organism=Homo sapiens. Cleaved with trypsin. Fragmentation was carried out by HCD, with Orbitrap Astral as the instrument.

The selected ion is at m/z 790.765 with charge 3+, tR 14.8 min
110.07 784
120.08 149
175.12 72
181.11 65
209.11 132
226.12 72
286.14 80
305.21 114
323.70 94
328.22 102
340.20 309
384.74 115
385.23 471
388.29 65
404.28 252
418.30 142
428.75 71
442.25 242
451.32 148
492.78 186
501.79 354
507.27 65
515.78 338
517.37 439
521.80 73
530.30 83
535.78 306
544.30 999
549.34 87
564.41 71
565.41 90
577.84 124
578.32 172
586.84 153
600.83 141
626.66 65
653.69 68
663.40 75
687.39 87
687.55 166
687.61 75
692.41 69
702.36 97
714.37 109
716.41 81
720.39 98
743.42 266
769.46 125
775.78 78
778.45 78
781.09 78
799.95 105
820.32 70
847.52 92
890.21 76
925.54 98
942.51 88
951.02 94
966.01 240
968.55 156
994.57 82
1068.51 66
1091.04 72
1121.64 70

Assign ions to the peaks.
H immonium 110.07, F immonium 120.08, int VEG 286.14, whole tag 305.21, y3 340.20, b4++ 385.23, b1 404.28, b5++ 442.25, b6-NH3++ 507.27, b6++ 515.78, b2 517.37, b7-NH3++ 535.78, b7++ 544.30, b8++ 600.83, b4 769.46, b12++ 799.95, y9 942.51

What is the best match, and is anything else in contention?
[TMTpro]-VIHDNFGIVEGLMTTVHAI
Match confidence: confident

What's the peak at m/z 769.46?
m/z 769.46 is due to b4, that is, the first 4 residues (VIHD), charge 1+.

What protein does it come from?
Glyceraldehyde-3-phosphate dehydrogenase (GAPDH, P04406), residues 163 to 181.

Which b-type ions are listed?
b1, b2, b4, b5, b6, b7, b8 and b12.

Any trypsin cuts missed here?
Missed sites: 0.